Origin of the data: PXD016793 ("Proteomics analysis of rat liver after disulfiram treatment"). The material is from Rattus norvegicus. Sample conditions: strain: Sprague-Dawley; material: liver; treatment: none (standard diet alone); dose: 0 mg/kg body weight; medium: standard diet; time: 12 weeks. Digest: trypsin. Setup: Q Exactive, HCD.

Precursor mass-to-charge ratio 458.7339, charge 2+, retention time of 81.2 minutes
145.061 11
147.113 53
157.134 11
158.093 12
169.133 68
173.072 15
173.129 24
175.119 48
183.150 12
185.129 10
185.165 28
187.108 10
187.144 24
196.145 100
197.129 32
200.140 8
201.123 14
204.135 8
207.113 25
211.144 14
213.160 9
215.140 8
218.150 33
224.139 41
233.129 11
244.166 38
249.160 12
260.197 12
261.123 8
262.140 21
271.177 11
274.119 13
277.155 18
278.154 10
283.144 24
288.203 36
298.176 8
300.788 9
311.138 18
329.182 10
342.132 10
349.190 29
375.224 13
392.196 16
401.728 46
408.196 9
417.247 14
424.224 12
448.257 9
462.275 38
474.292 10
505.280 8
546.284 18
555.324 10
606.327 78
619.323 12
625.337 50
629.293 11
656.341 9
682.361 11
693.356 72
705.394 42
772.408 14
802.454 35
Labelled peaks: 147.113 y1; 218.150 y2; 349.190 y3; 462.275 y4; 625.337 y5; 772.408 y6; 145.061 b2; 200.140 y2-H2O; 201.123 y2-NH3; 274.119 b3-H2O
Proposed peptides:
#1 GSFYLMAK - secure
Elemental formula: C43H65N9O11S
Monoisotopic mass: 915.4524 Da
Error: +0.9 ppm
Backbone bonds with an ion: 6 of 7
Residues the ladder does not order: G1-S2
Probably co-isolated: IPVTLNMK, 2+, precursor 458.27. Ions: 211.144 b2; 278.154 y2; 392.196 y3; 505.280 y4; 606.327 y5; 705.394 y6; 802.454 y7